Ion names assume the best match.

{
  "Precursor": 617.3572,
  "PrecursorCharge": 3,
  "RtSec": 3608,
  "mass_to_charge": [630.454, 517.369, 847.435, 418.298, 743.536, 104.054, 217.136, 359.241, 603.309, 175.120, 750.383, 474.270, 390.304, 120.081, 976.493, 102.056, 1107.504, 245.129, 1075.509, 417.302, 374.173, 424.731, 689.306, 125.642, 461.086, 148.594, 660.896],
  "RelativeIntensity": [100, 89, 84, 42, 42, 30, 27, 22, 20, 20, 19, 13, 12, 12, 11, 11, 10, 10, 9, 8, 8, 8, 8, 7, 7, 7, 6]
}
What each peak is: imm. E at 102.056; imm. M at 104.054; imm. F at 120.081; y1 at 175.120; internal PF-28 at 217.136; internal PF at 245.129; y3 at 359.241; internal LME at 374.173; a1 at 390.304; b1 at 418.298; y4 at 474.270; b2 at 517.369; y5 at 603.309; b3 at 630.454; b4 at 743.536; y6 at 750.383; y7 at 847.435; y8 at 976.493; y9 at 1107.504
Rank 1: (+304.21)-LVILMEPFEDALR
Confidence: 99%
Lower-ranked matches: -
PTMs: a TMTpro tag on the N-terminus
Formula: C79[13C]7H141N17[15N]2O23S
Calculated monoisotopic mass: 1849.0344 Da
Precursor mass error: +8.3 ppm
Intensity explained: 91%
Bond coverage: 11 of 12
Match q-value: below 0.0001
Protein match: Long-chain-fatty-acid--CoA ligase 6 (Acsl6, Q91WC3)
Taxon: Mus musculus

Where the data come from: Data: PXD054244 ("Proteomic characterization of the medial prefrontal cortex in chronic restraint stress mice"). organism=Mus musculus. Recorded for this sample: material: medial prefrontal cortex. Protein cleavage by trypsin. Instrument of acquisition: Orbitrap Fusion Lumos.